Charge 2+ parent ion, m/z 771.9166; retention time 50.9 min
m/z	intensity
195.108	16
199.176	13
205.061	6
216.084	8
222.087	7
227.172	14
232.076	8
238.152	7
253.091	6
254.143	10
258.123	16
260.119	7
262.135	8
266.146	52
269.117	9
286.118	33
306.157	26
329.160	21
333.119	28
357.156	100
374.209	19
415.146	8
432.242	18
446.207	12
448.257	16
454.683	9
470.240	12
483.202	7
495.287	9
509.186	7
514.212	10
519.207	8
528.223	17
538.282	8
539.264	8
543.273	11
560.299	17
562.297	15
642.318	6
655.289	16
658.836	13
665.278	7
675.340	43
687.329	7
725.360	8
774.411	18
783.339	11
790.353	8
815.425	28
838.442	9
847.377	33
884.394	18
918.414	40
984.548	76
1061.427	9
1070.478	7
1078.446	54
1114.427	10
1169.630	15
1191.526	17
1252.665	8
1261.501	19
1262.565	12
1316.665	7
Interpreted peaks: 984.548 y8, 675.340 y5, 374.209 b3, 774.411 y6, 1169.630 y10, 227.172 b2, 658.836 y11^2+, 495.287 b5-CH4SO, 1252.665 y11-CH4SO, 538.282 y4, 1316.665 y11, 642.318 b11^2+
Putative peptide: LLM[Oxidation]GQPLVHDYLK
Confidence: 0.99
Also possible: none close
Modifications: oxidation on M3
Molecular formula: C71H115N17O19S
Monoisotopic mass: 1541.8276 Da
Matched intensity: 21%
Backbone bonds with an ion: 7 of 12
Source protein: Tail tubular protein B (gp34, A9J7C0)
Position in protein: 97-109
Protein's organism: Pseudomonas phage
Neutral mass: 1541.819 Da
Stretches of unproven order: G4-Q5, P6-L7, D10-Y11, L12-K13

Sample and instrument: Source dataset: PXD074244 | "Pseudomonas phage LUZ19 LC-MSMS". This one is from Pseudomonas phage LUZ19. SDT buffer lysis (SDS, DTT, 95°C), FASP trypsin digestion; nanoLC on Acclaim PepMap C18 (100 min gradient) with Impact II QTOF, CaptiveSpray nanoBooster, data-dependent CID MS/MS. The digesting enzyme was trypsin. Note that the instrument was impact II.